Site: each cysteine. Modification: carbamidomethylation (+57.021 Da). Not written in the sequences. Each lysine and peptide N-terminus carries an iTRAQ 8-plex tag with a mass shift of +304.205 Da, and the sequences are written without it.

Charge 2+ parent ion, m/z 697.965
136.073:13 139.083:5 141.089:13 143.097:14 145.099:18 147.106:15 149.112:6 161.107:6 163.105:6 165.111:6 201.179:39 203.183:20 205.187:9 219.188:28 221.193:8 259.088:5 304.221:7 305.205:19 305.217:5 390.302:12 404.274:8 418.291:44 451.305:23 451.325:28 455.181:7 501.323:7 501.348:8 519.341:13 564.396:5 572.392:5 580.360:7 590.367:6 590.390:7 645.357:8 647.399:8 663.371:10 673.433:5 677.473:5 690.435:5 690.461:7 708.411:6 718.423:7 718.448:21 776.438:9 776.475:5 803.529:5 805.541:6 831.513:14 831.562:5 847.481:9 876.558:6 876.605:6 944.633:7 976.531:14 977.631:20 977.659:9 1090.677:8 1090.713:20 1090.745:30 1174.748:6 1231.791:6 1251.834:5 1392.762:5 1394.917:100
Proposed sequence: ITAGALLK - 0.99
Mods: only the fixed ones
Formula: C50[13C]14H115N15[15N]2O16
Matched intensity: 37%
Bonds covered: 7 of 7
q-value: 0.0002
Neutral mass: 1393.915 Da
Order not fixed by the main ion series: none
Peak labels:
136.073 13 n/a
139.083 5 n/a
141.089 13 n/a
143.097 14 n/a
145.099 18 n/a
147.106 15 n/a
149.112 6 n/a
161.107 6 n/a
163.105 6 n/a
165.111 6 n/a
201.179 39 n/a
203.183 20 n/a
205.187 9 n/a
219.188 28 n/a
221.193 8 n/a
259.088 5 n/a
304.221 7 n/a
305.205 19 n/a
305.217 5 n/a
390.302 12 a1
404.274 8 n/a
418.291 44 b1
451.305 23 n/a
451.325 28 y1
455.181 7 n/a
501.323 7 b2-H2O
501.348 8 n/a
519.341 13 b2
564.396 5 y2
572.392 5 n/a
580.360 7 n/a
590.367 6 n/a
590.390 7 b3
645.357 8 n/a
647.399 8 b4
663.371 10 n/a
673.433 5 n/a
677.473 5 y3
690.435 5 n/a
690.461 7 n/a
708.411 6 n/a
718.423 7 n/a
718.448 21 b5
776.438 9 n/a
776.475 5 n/a
803.529 5 a6
805.541 6 y5
831.513 14 b6
831.562 5 n/a
847.481 9 n/a
876.558 6 n/a
876.605 6 n/a
944.633 7 n/a
976.531 14 n/a
977.631 20 y7
977.659 9 n/a
1090.677 8 n/a
1090.713 20 n/a
1090.745 30 n/a
1174.748 6 n/a
1231.791 6 n/a
1251.834 5 n/a
1392.762 5 n/a
1394.917 100 parent

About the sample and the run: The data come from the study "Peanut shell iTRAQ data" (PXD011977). Sampled organism(s): Arachis hypogaea. Recorded for this sample: run type: fraction series; material: shell; extract: high-pH reversed-phase peptide fraction; itraq channels: mixed treatment conditions. Proteolytic enzyme: trypsin. Source instrument: TripleTOF 5600.